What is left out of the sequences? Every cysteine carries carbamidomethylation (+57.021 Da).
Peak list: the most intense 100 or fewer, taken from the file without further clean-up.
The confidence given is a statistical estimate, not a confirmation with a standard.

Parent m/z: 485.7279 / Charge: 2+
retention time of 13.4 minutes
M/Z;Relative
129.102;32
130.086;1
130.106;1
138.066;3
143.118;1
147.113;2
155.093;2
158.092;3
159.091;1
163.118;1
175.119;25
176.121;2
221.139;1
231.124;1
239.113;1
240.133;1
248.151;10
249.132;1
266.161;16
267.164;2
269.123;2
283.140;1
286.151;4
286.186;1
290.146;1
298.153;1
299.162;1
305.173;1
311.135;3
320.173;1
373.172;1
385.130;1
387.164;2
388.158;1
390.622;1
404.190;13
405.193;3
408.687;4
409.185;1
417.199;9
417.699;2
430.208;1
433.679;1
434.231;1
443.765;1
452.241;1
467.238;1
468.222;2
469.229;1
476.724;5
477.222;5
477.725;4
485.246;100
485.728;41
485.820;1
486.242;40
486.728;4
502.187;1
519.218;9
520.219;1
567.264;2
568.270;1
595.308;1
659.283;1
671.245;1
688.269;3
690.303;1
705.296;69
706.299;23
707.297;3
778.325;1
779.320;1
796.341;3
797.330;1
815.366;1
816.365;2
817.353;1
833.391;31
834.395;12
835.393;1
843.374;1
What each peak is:
m/z 175.119: y1 +R
m/z 290.146: y2 +D
m/z 404.190: y3 +N
m/z 519.218: y4 +D
m/z 705.296: y5 +W
m/z 833.391: y6 +K
m/z 417.199: y6++
m/z 266.161: b2 +HK
m/z 452.241: b3 +W
m/z 567.264: b4 +D
m/z 796.341: b6 +ND
m/z 158.092: y1-NH3
m/z 387.164: y3-NH3
m/z 502.187: y4-NH3
m/z 688.269: y5-NH3
m/z 816.365: y6-NH3
m/z 408.687: y6-NH3++
m/z 248.151: b2-H2O
m/z 249.132: b2-NH3
m/z 434.231: b3-H2O
m/z 778.325: b6-H2O
m/z 476.724: precursor-H2O++
m/z 485.728: precursor++
m/z 430.208: internal-KWD
m/z 159.091: imm W
m/z 176.121: y1 isotope
m/z 267.164: b2 isotope
m/z 405.193: y3 isotope
m/z 409.185: y6-NH3++ isotope
m/z 417.699: y6++ isotope
m/z 477.222: precursor-H2O++ isotope
m/z 477.725: precursor-H2O++ 2nd isotope
m/z 520.219: y4 isotope
m/z 568.270: b4 isotope
m/z 706.299: y5 isotope
m/z 707.297: y5 2nd isotope
m/z 834.395: y6 isotope
m/z 835.393: y6 2nd isotope
First choice: HKWDNDR (0.99)
Formula: C41H59N15O13 | Precursor mass error: -0.4 ppm | Explained intensity: 58% | Cleavages seen: 6 of 6 | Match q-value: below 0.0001 | Stretches of unproven order: none

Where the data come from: Species sampled: Dicentrarchus labrax. Conditions of this sample: material: blood serum. Peptides were produced with trypsin as the protease. Data were collected on Orbitrap Exploris 480.